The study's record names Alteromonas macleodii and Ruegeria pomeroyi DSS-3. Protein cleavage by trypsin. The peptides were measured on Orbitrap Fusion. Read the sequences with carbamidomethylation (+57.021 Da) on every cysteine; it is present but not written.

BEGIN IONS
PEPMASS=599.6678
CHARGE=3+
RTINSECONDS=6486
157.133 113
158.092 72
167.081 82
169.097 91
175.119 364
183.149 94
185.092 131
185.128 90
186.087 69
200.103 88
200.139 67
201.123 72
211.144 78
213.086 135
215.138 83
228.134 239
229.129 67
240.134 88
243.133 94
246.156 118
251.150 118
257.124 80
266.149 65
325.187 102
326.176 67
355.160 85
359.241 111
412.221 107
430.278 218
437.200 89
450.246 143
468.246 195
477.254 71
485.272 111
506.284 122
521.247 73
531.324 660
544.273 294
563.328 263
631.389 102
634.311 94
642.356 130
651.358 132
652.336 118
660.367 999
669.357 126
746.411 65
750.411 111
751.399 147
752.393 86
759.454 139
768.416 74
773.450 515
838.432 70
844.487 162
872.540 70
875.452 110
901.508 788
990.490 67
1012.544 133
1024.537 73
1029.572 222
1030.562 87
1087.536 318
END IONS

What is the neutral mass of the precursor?
With 1.00728 as the proton mass, (m/z − 1.00728) × 3 = 1795.982 Da.

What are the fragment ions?
175.119 y1, 246.156 y2, 359.241 y3, 430.278 y4, 531.324 y5, 660.367 y6, 773.450 y7, 844.487 y8, 901.508 y9, 1029.572 y10, 485.272 b4, 669.357 b6, 477.254 b9(2+), 1024.537 b10, 158.092 y1-NH3, 229.129 y2-NH3, 642.356 y6-H2O, 1012.544 y10-NH3, 506.284 y10-H2O(2+), 240.134 b2-NH3, 355.160 b3-NH3, 468.246 b4-NH3, 652.336 b6-NH3, 326.176 b6-H2O(2+), 750.411 b7-H2O, 751.399 b7-NH3, 157.133 int. AI-CO, 167.081 int. PS-H2O, 183.149 int. LP-CO, 185.092 int. PS, 185.128 int. AI, 186.087 int. QG, 200.139 int. VQ-CO, 211.144 int. LP, 215.138 int. IE-CO, 228.134 int. VQ, 243.133 int. IE, 257.124 int. QGA, 412.221 int. PSVQ

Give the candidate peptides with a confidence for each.
1) QKDLPSVQGAIETALAR (confidence 99%)